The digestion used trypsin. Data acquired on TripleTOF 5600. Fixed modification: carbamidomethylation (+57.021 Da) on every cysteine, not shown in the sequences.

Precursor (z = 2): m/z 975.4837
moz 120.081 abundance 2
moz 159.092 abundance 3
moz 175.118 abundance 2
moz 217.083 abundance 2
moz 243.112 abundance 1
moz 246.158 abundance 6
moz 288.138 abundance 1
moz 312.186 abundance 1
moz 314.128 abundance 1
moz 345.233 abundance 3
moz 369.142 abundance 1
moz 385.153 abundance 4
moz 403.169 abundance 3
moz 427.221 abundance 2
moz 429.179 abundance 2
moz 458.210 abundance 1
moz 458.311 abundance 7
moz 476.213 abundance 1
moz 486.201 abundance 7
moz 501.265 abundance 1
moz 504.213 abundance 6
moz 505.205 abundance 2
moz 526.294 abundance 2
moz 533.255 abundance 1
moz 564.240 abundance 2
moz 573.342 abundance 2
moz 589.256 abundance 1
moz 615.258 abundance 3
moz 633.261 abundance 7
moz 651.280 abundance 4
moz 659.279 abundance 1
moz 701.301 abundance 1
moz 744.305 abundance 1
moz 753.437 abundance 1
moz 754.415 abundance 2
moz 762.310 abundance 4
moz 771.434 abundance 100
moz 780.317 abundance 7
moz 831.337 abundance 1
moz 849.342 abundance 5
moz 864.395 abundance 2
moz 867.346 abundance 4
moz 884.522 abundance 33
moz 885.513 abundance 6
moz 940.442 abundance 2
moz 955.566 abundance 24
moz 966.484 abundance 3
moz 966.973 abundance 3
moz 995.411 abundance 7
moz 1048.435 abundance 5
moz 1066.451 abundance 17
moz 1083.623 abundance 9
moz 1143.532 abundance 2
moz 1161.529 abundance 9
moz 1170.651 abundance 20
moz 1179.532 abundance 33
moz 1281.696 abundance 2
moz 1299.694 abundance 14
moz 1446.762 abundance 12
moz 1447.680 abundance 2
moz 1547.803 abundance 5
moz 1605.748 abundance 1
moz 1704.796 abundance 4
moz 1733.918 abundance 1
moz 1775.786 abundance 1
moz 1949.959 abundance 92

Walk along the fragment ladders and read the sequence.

From precursor m/z 975.4837 and charge 2+, the neutral mass comes to 1948.953 Da.

Starting from water plus a proton (19.018), the y series reads from the C-terminus:
y1 175.118: +156.100 = R
y2 246.158: +71.040 = A
y4 458.311: +212.153 = a gap, perhaps L/I + V
y5 573.342: +115.031 = D
y7 771.434: +198.092 = a gap, perhaps P + T
y8 884.522: +113.088 = L/I
y9 955.566: +71.044 = A
y10 1083.623: +128.057 = Q
y11 1170.651: +87.028 = S
y12 1299.694: +129.043 = E
y13 1446.762: +147.068 = F
y14 1547.803: +101.041 = T
From: last y ion; to: whole peptide (MH+); difference: 402.16 = a stretch that the mass alone does not identify

b series | from N-terminus | start H+ (1.007):
b2 217.083: +216.076 = a gap, perhaps D + T, or E + S
b3 403.169: +186.086 = W
b4 504.213: +101.044 = T
b5 651.280: +147.067 = F
b6 780.317: +129.037 = E
b7 867.346: +87.029 = S
b8 995.411: +128.065 = Q
b9 1066.451: +71.040 = A
b10 1179.532: +113.081 = L/I
b ion 1605.748: +426.216 = a stretch that the mass alone does not identify
The whole peptide (MH+ - H2O) lies 326.20 above the last b ion, matching a stretch that the mass alone does not identify

b 1605.748 plus y 458.311 differs from the neutral mass plus two protons by 113.09 = L/I
b 1605.748 plus y 246.158 differs from the neutral mass plus two protons by 99.06 = V

Partial sequence: (216.076 Da)WTFESQAL(198.092 Da)DLVAR. Leu and Ile weigh the same, so both are written L.

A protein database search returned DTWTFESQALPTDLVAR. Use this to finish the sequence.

- DT: calculated 216.075, observed 216.076
- PT: calculated 198.100, observed 198.092
Total: 1948.953 Da calculated, 1948.953 Da from the precursor.

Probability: 0.99
Peak identities:
771.43: y7
1949.96: p
1179.53: b10
884.52: y8
955.57: y9
1170.65: y11
1066.45: b9
1299.69: y12
1446.76: y13
1161.53: b10-H2O
1083.62: y10
780.32: b6
633.26: b5-H2O
486.20: b4-H2O
995.41: b8
458.31: y4
504.21: b4
246.16: y2
849.34: b7-H2O
1048.44: b9-H2O
1547.80: y14
385.15: b3-H2O
762.31: b6-H2O
1704.80: b15
651.28: b5
867.35: b7
966.48: p-H2O^2
159.09: imm W
966.97: p-NH3^2
403.17: b3
1281.70: y12-H2O
120.08: imm F
175.12: y1
217.08: b2
754.42: y7-NH3
427.22: int. LPTD
573.34: y5
753.44: y7-H2O
1733.92: y15
476.21: a4
1605.75: b14